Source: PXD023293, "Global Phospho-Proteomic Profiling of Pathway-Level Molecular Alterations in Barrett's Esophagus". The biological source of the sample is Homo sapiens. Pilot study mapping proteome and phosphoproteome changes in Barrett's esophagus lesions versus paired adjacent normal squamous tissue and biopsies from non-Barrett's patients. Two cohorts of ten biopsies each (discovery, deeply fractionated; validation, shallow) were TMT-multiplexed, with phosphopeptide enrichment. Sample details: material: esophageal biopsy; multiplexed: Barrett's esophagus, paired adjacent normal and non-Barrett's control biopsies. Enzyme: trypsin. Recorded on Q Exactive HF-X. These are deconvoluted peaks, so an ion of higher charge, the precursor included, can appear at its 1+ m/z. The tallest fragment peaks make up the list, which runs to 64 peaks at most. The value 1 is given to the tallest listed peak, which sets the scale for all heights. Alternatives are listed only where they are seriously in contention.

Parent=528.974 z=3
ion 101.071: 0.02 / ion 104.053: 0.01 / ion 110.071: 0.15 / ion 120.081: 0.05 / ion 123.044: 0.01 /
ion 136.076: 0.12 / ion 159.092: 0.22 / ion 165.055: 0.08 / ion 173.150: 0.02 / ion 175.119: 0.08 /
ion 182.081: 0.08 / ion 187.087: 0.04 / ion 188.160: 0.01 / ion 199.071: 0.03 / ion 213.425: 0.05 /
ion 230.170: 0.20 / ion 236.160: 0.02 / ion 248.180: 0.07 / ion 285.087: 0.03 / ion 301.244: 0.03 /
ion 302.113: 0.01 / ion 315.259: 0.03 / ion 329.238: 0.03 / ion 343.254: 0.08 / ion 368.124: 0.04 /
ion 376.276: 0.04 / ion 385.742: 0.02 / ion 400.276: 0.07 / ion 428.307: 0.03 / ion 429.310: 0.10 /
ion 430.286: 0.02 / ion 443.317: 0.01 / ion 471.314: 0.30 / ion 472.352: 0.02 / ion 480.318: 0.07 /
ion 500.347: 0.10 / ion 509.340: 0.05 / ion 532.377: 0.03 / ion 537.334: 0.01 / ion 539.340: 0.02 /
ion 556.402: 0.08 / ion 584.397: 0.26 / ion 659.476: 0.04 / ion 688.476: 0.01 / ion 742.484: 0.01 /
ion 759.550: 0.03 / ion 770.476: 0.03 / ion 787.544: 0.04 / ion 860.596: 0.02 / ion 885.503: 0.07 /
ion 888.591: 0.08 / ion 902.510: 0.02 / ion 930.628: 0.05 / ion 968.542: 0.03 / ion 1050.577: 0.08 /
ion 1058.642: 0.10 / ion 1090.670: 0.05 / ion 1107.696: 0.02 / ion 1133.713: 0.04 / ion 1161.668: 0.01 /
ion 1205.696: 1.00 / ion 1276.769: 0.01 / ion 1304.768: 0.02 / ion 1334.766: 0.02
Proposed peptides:
1) [+229.1629]-K[+229.1629]TVTAMDVVY	0.99
Intensity explained: 45% | Bonds covered: 8 of 9 | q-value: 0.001 | Protein match: Histone H4 (H4C1, P62805) | Protein positions: 80-89 | Organism: Homo sapiens | Termini: one end was not made by the enzyme | Residues whose order the peaks leave open: K1-T2
Fragment assignments:
ion 101.071: 0.02 none / ion 104.053: 0.01 M immonium / ion 110.071: 0.15 none / ion 120.081: 0.05 none / ion 123.044: 0.01 none /
ion 136.076: 0.12 Y immonium / ion 159.092: 0.22 none / ion 165.055: 0.08 none / ion 173.150: 0.02 none / ion 175.119: 0.08 none /
ion 182.081: 0.08 y1 / ion 187.087: 0.04 none / ion 188.160: 0.01 none / ion 199.071: 0.03 none / ion 213.425: 0.05 none /
ion 230.170: 0.20 cleaved tag / ion 236.160: 0.02 none / ion 248.180: 0.07 none / ion 285.087: 0.03 none / ion 301.244: 0.03 none /
ion 302.113: 0.01 none / ion 315.259: 0.03 none / ion 329.238: 0.03 none / ion 343.254: 0.08 none / ion 368.124: 0.04 none /
ion 376.276: 0.04 none / ion 385.742: 0.02 none / ion 400.276: 0.07 none / ion 428.307: 0.03 none / ion 429.310: 0.10 none /
ion 430.286: 0.02 none / ion 443.317: 0.01 none / ion 471.314: 0.30 b5-H2O²⁺ / ion 472.352: 0.02 none / ion 480.318: 0.07 b5²⁺ /
ion 500.347: 0.10 none / ion 509.340: 0.05 none / ion 532.377: 0.03 none / ion 537.334: 0.01 none / ion 539.340: 0.02 none /
ion 556.402: 0.08 none / ion 584.397: 0.26 none / ion 659.476: 0.04 none / ion 688.476: 0.01 b2 / ion 742.484: 0.01 none /
ion 759.550: 0.03 a3 / ion 770.476: 0.03 none / ion 787.544: 0.04 b3 / ion 860.596: 0.02 a4 / ion 885.503: 0.07 none /
ion 888.591: 0.08 b4 / ion 902.510: 0.02 none / ion 930.628: 0.05 none / ion 968.542: 0.03 none / ion 1050.577: 0.08 none /
ion 1058.642: 0.10 none / ion 1090.670: 0.05 b6 / ion 1107.696: 0.02 none / ion 1133.713: 0.04 none / ion 1161.668: 0.01 none /
ion 1205.696: 1.00 b7 / ion 1276.769: 0.01 a8 / ion 1304.768: 0.02 b8 / ion 1334.766: 0.02 none